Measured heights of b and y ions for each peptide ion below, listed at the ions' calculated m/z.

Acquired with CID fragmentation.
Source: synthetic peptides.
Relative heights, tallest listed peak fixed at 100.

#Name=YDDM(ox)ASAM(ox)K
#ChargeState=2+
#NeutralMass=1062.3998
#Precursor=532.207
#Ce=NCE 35
|mass/charge|int|Annotation|
|---|---|---|
|262.1309|1|y(5)++|
|279.0975|15|b(2)+|
|294.1482|7|y(2)+|
|335.6486|1|y(6)++|
|365.1853|10|y(3)+|
|393.1620|6|y(7)++|
|394.1245|14|b(3)+|
|450.6755|4|y(8)++|
|452.2173|22|y(4)+|
|523.2545|100|y(5)+|
|541.1599|2|b(4)+|
|612.1970|5|b(5)+|
|670.2899|10|y(6)+|
|699.2290|4|b(6)+|
|770.2662|2|b(7)+|
|785.3168|44|y(7)+|
|900.3438|14|y(8)+|
|917.3016|4|b(8)+|

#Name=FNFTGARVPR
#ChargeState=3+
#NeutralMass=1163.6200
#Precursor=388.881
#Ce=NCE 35
|mass/charge|int|Annotation|
|---|---|---|
|175.1190|1|y(1)+|
|186.1237|1|y(3)++|
|262.1186|16|b(2)+|
|264.1743|1|y(4)++|
|272.1717|1|y(2)+|
|299.6928|1|y(5)++|
|328.2036|13|y(6)++|
|371.2401|2|y(3)+|
|378.7274|16|y(7)++|
|397.7008|1|b(7)++|
|409.1870|1|b(3)+|
|447.2350|1|b(8)++|
|452.2616|100|y(8)++|
|509.2831|21|y(9)++|
|527.3412|1|y(4)+|
|598.3784|1|y(5)+|
|638.2933|1|b(6)+|
|655.3998|1|y(6)+|
|794.3944|1|b(7)+|

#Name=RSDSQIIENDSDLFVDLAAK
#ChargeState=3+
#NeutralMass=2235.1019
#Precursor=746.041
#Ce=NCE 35
|mass/charge|int|Annotation|
|---|---|---|
|218.1499|4|y(2)+|
|223.6033|1|b(4)++|
|244.1404|2|b(2)+|
|259.1526|2|y(5)++|
|289.1870|8|y(3)+|
|344.1747|4|b(6)++|
|359.1674|7|b(3)+|
|382.2211|2|y(7)++|
|400.7167|15|b(7)++|
|402.2711|13|y(4)+|
|438.7631|3|y(8)++|
|446.1994|4|b(4)+|
|465.2380|10|b(8)++|
|496.2766|1|y(9)++|
|517.2980|44|y(5)+|
|522.2595|8|b(9)++|
|574.2579|16|b(5)+|
|579.7729|25|b(10)++|
|597.3060|5|y(11)++|
|616.3665|77|y(6)+|
|623.2889|27|b(11)++|
|654.3275|22|y(12)++|
|680.8024|43|b(12)++|
|687.3420|56|b(6)+|
|718.8488|38|y(13)++|
|737.3444|32|b(13)++|
|763.4349|100|y(7)+|
|775.3909|17|y(14)++|
|800.4261|52|b(7)+|
|810.8787|69|b(14)++|
|831.9329|9|y(15)++|
|860.4128|52|b(15)++|
|876.5189|30|y(8)+|
|917.9263|18|b(16)++|
|929.4687|25|b(8)+|
|939.4782|6|y(17)++|
|974.4683|40|b(17)++|
|991.5459|28|y(9)+|
|996.9916|8|y(18)++|
|1009.9869|65|b(18)++|
|1040.5077|3|y(19)++|
|1043.5116|5|b(9)+|
|1045.5055|42|b(19)++|
|1078.5779|26|y(10)+|
|1158.5386|4|b(10)+|
|1193.6049|9|y(11)+|
|1245.5706|1|b(11)+|
|1307.6478|9|y(12)+|
|1360.5975|3|b(12)+|
|1436.6903|7|y(13)+|
|1473.6816|1|b(13)+|
|1549.7744|1|y(14)+|
|1620.7500|1|b(14)+|
|1662.8585|1|y(15)+|

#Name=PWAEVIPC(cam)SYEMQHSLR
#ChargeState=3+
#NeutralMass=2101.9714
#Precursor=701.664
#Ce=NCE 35
|mass/charge|int|Annotation|
|---|---|---|
|284.1393|25|b(2)+|
|288.2030|2|y(2)+|
|355.1765|10|b(3)+|
|375.2350|6|y(3)+|
|386.2001|2|y(6)++|
|484.2191|12|b(4)+|
|512.2939|12|y(4)+|
|532.2531|4|y(8)++|
|575.7691|3|y(9)++|
|583.2875|18|b(5)+|
|640.3525|11|y(5)+|
|696.3715|1|b(6)+|
|704.3109|9|y(11)++|
|760.8528|43|y(12)++|
|771.3930|10|y(6)+|
|793.4243|5|b(7)+|
|810.3871|27|y(13)++|
|864.8791|2|b(14)++|
|874.9084|36|y(14)++|
|900.4356|11|y(7)+|
|908.3951|3|b(15)++|
|910.4269|100|y(15)++|
|953.4550|1|b(8)+|
|1003.4666|22|y(16)++|
|1040.4869|2|b(9)+|
|1063.4989|17|y(8)+|
|1150.5310|9|y(9)+|
|1203.5503|1|b(10)+|
|1310.5616|1|y(10)+|
|1332.5929|1|b(11)+|
|1407.6144|24|y(11)+|
|1463.6334|1|b(12)+|
|1520.6985|1|y(12)+|
|1591.6920|1|b(13)+|

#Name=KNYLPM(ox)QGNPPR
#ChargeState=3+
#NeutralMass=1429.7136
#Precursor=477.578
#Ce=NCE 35
|mass/charge|int|Annotation|
|---|---|---|
|136.0744|1|immonium Y|
|175.1190|3|y(1)+|
|185.1159|5|y(3)++|
|242.1373|2|y(4)++|
|243.1452|2|b(2)+|
|260.1499|1|b(4)++|
|270.6481|1|y(5)++|
|272.1717|3|y(2)+|
|308.6763|10|b(5)++|
|334.6774|6|y(6)++|
|369.2245|62|y(3)+|
|382.1940|27|b(6)++|
|406.2085|4|b(3)+|
|446.2233|20|b(7)++|
|456.7214|100|y(8)++|
|474.7340|1|b(8)++|
|483.2674|17|y(4)+|
|513.2635|10|y(9)++|
|519.2925|66|b(4)+|
|531.7555|50|b(9)++|
|540.2889|23|y(5)+|
|580.2819|2|b(10)++|
|594.7952|2|y(10)++|
|616.3453|3|b(5)+|
|628.8082|3|b(11)++|
|668.3475|22|y(6)+|
|763.3807|7|b(6)+|
|815.3829|1|y(7)+|
|891.4393|2|b(7)+|
|912.4356|1|y(8)+|
|948.4608|1|b(8)+|
|1062.5037|3|b(9)+|

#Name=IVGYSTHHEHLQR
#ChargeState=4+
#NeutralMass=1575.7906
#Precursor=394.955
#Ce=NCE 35
|mass/charge|int|Annotation|
|---|---|---|
|175.1190|1|y(1)+|
|185.1117|33|y(4)+++|
|208.6344|1|y(3)++|
|213.1598|24|b(2)+|
|228.1259|1|y(5)+++|
|270.1812|1|b(3)+|
|273.8122|1|y(6)+++|
|277.1639|1|y(4)++|
|303.1775|1|y(2)+|
|319.4985|1|y(7)+++|
|341.6852|1|y(5)++|
|342.1664|1|b(9)+++|
|353.1811|1|y(8)+++|
|379.6952|1|b(7)++|
|382.1917|5|y(9)+++|
|410.2146|2|y(6)++|
|416.2616|1|y(3)+|
|433.2445|1|b(4)+|
|448.2247|1|b(8)++|
|468.2336|1|b(12)+++|
|478.7441|2|y(7)++|
|488.5761|100|y(12)+++|
|512.7460|1|b(9)++|
|520.2766|1|b(5)+|
|529.2679|3|y(8)++|
|553.3205|1|y(4)+|
|572.7839|18|y(9)++|
|581.2755|1|b(10)++|
|621.3243|1|b(6)+|
|637.8174|1|b(11)++|
|654.3156|2|y(10)++|
|682.8264|3|y(11)++|
|758.3832|1|b(7)+|
|819.4220|1|y(6)+|

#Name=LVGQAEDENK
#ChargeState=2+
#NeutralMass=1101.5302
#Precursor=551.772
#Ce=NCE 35
|mass/charge|int|Annotation|
|---|---|---|
|213.1598|20|b(2)+|
|261.1557|3|y(2)+|
|270.1812|3|b(3)+|
|353.1561|1|y(6)++|
|390.1983|4|y(3)+|
|398.2398|6|b(4)+|
|417.1854|1|y(7)++|
|445.6961|6|y(8)++|
|469.2769|5|b(5)+|
|495.2303|9|y(9)++|
|505.2253|8|y(4)+|
|598.3195|3|b(6)+|
|634.2679|12|y(5)+|
|705.3050|21|y(6)+|
|713.3464|4|b(7)+|
|833.3635|4|y(7)+|
|842.3890|4|b(8)+|
|890.3850|100|y(8)+|
|956.4319|1|b(9)+|
|989.4534|2|y(9)+|

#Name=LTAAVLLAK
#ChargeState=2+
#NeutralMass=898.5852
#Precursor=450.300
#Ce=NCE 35
|mass/charge|int|Annotation|
|---|---|---|
|147.1128|1|y(1)+|
|215.1390|30|b(2)+|
|218.1499|3|y(2)+|
|222.6627|1|y(4)++|
|272.1969|1|y(5)++|
|286.1761|1|b(3)+|
|331.2340|4|y(3)+|
|343.2340|4|y(7)++|
|357.2133|5|b(4)+|
|393.7578|3|y(8)++|
|444.3181|7|y(4)+|
|456.2816|2|b(5)+|
|543.3865|12|y(5)+|
|569.3657|3|b(6)+|
|614.4236|16|y(6)+|
|682.4498|3|b(7)+|
|685.4607|100|y(7)+|
|753.4869|2|b(8)+|
|786.5084|11|y(8)+|

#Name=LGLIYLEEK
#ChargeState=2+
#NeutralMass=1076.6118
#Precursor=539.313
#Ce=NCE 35
|mass/charge|int|Annotation|
|---|---|---|
|171.1128|3|b(2)+|
|276.1554|5|y(2)+|
|284.1969|32|b(3)+|
|341.1763|1|y(5)++|
|397.2809|18|b(4)+|
|397.7184|18|y(6)++|
|405.1980|8|y(3)+|
|454.2604|16|y(7)++|
|482.7711|1|y(8)++|
|518.2820|15|y(4)+|
|560.3442|7|b(5)+|
|673.4283|7|b(6)+|
|681.3454|100|y(5)+|
|794.4294|50|y(6)+|
|802.4709|5|b(7)+|
|907.5135|18|y(7)+|
|931.5135|3|b(8)+|
|964.5350|14|y(8)+|